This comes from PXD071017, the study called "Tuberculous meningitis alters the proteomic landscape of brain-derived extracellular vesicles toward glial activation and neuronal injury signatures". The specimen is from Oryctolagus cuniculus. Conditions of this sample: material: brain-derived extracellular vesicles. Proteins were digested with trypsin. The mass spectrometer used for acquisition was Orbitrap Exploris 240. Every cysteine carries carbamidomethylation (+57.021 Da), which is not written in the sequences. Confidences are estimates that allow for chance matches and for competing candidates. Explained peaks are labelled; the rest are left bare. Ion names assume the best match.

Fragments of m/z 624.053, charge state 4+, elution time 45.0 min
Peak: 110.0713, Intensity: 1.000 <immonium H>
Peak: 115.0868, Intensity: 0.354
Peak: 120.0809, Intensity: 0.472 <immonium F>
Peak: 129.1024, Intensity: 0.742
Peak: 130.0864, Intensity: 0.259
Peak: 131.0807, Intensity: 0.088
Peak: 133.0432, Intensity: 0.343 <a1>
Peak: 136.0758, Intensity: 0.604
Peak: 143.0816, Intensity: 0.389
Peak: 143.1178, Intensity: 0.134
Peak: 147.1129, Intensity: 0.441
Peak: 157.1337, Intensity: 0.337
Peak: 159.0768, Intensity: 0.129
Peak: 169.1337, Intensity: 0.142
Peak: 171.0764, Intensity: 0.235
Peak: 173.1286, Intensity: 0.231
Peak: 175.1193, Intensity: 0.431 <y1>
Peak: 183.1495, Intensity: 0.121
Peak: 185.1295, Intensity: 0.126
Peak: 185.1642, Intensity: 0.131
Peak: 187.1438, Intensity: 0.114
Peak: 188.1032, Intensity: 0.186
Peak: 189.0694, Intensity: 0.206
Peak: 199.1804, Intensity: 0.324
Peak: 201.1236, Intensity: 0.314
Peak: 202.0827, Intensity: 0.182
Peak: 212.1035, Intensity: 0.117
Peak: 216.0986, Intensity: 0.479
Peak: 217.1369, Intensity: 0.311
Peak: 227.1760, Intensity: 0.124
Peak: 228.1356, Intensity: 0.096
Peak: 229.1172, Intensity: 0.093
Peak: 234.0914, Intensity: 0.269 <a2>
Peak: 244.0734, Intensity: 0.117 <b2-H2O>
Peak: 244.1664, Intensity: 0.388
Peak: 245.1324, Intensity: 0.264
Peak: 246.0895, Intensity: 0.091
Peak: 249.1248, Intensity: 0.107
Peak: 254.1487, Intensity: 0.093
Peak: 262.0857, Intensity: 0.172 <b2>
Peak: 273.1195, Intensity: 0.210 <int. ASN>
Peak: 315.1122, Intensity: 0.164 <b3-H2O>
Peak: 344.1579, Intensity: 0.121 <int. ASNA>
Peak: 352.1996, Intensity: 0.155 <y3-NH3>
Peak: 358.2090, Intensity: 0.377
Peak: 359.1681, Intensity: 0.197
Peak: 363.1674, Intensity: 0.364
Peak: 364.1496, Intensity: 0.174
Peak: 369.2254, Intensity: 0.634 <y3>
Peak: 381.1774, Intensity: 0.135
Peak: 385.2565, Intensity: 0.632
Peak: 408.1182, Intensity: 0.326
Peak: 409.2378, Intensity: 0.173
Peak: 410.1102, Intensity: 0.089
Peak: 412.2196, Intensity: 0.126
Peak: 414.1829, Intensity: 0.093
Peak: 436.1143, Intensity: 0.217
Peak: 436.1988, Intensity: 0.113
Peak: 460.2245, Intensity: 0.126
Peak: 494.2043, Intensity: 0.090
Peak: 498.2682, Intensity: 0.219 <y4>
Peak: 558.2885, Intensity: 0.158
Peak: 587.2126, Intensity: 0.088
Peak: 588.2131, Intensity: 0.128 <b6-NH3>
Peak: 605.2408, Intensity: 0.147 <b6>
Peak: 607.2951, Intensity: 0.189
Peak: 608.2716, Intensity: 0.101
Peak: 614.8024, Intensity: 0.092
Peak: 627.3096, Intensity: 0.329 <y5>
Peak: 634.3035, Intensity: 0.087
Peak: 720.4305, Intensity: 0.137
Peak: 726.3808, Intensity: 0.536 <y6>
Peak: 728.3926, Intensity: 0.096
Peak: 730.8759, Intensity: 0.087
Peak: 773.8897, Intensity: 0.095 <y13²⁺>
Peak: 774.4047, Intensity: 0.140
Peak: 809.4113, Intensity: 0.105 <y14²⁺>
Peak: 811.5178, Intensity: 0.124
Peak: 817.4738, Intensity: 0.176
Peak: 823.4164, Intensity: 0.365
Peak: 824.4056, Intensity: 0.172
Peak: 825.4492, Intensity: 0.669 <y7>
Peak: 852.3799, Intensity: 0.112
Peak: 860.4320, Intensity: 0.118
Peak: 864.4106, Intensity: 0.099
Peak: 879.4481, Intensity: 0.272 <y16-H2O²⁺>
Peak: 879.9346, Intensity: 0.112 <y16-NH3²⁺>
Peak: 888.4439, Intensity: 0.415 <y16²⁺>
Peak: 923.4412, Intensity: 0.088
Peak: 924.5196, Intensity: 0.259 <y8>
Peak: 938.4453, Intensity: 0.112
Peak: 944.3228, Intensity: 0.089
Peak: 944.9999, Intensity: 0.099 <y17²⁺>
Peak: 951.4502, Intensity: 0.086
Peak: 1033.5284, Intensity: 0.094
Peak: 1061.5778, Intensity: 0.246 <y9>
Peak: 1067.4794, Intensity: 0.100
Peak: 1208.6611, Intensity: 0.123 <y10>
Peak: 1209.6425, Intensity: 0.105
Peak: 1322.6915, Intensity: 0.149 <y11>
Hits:
1. CTASNALGTASHNFHVVVEEPPR (prob. 99%)
Formula: C106H165N33O35S; Explained intensity: 36%; Cleavages seen: 15 of 22; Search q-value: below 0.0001; From protein: Neural cell adhesion molecule L1-like protein (CHL1, G1SLX1); Residues: 326-348